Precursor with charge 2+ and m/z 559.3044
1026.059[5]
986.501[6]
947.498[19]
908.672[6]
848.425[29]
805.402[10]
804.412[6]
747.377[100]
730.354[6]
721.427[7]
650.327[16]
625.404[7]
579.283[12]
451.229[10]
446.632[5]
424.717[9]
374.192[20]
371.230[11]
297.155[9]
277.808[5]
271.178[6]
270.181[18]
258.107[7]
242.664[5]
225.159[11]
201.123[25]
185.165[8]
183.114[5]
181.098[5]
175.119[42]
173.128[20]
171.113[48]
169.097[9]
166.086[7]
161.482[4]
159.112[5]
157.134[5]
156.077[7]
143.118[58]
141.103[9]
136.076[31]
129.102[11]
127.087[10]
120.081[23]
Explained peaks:
- y1, 175.119
- y3, 451.229
- y4, 579.283
- y5, 650.327
- y6, 747.377
- y6^2, 374.192
- y7, 848.425
- y7^2, 424.717
- y8, 947.498
- b2, 171.113
- b3, 270.181
- b4, 371.230
- y6-17, 730.354
- a2, 143.118
- PA-28 internal, 141.103
- PA internal, 169.097
- VT-28 internal, 173.128
- VT-18 internal, 183.114
- VT internal, 201.123
- PAQ internal, 297.155
- Imm-F, 120.081
Candidate peptides: {"GIVTPAQFER": 0.99}
Modifications: none
Precursor mass error: +1.3 ppm
Explained intensity: 74%
Bond coverage: 7 of 9
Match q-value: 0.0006
Protein's organism: Salpingoeca rosetta
Order taken from the database: G1-I2, F8-E9

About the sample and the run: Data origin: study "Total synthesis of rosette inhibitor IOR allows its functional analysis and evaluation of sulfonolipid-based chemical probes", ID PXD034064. Cleaved with trypsin.